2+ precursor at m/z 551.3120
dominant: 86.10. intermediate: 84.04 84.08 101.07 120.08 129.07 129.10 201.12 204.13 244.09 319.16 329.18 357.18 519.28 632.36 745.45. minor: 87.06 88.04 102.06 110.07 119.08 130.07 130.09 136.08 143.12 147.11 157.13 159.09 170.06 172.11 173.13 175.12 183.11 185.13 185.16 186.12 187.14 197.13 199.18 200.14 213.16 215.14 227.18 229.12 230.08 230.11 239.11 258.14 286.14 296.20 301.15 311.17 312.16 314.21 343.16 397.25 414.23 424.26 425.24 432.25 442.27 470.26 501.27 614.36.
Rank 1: LLNEIEDKK (0.95)
PTMs: none; Molecular formula: C48H84N12O17; Theoretical neutral mass: 1100.6077 Da; Explained intensity: 42%; Bonds covered: 4 of 8; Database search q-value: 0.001; Protein's organism: Aliivibrio salmonicida; Residues the ladder does not order: N3-E4, E6-K8
Fragment assignments: 84.04 -> immonium E-H2O, 84.08 -> immonium K-NH3, 86.10 -> immonium L/I, 87.06 -> immonium N, 88.04 -> immonium D, 102.06 -> immonium E, 129.10 -> y1-H2O, 130.09 -> y1-NH3, 147.11 -> y1, 199.18 -> a2, 227.18 -> b2, 357.18 -> int(LNE), 442.27 -> a4, 470.26 -> b4, 501.27 -> y4-H2O, 519.28 -> y4, 614.36 -> y5-H2O, 632.36 -> y5

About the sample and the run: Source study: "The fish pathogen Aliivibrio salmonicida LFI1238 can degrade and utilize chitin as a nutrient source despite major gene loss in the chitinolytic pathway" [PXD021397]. Derived from Aliivibrio salmonicida LFI1238. Conditions of this sample: strain: LFI1238; medium: minimal medium with 1% beta-chitin as sole carbon source; time: mid-exponential phase. Proteolysis: trypsin. Fragmentation by HCD; spectra measured on Q Exactive.